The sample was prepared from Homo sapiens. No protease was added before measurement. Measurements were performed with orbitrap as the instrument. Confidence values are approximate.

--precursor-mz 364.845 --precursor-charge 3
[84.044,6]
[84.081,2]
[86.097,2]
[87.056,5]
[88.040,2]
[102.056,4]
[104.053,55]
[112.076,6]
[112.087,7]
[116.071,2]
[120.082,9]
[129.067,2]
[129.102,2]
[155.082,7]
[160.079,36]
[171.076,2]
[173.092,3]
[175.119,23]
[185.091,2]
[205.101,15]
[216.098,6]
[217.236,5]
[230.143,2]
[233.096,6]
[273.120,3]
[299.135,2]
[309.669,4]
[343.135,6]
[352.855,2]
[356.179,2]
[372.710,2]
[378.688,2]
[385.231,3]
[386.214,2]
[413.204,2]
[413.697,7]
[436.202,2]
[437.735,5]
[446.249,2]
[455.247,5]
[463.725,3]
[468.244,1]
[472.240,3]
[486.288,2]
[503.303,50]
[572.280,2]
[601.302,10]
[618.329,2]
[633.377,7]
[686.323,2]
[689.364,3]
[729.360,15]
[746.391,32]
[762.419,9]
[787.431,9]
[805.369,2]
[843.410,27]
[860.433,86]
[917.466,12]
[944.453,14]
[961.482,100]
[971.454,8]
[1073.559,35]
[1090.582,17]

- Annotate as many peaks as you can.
    175.12 y1 +R
  503.30 y4 +TAR
  618.33 y5 +D
  309.67 y5++
  689.36 y6 +A
  746.39 y7 +G
  860.43 y8 +N
  961.48 y9 +T
  233.10 b2 +MT
  385.23 y3-NH3
  601.30 y5-NH3
  729.36 y7-NH3
  843.41 y8-NH3
  944.45 y9-NH3
  472.24 y9-H2O++
  205.10 a2
  129.07 int GA
  155.08 int TA-H2O
  173.09 int TA
  216.10 int TN
  273.12 int TNG
  87.06 Imm-N
  88.04 Imm-D
  104.05 Imm-M
  112.09 Imm-R-NH3

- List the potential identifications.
  MTNGADTARR
P(correct): 99%
Alternatives: none

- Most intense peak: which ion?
  The ion at m/z 961.482 is y9, corresponding to the last 9 residues (TNGADTARR), charge 1+.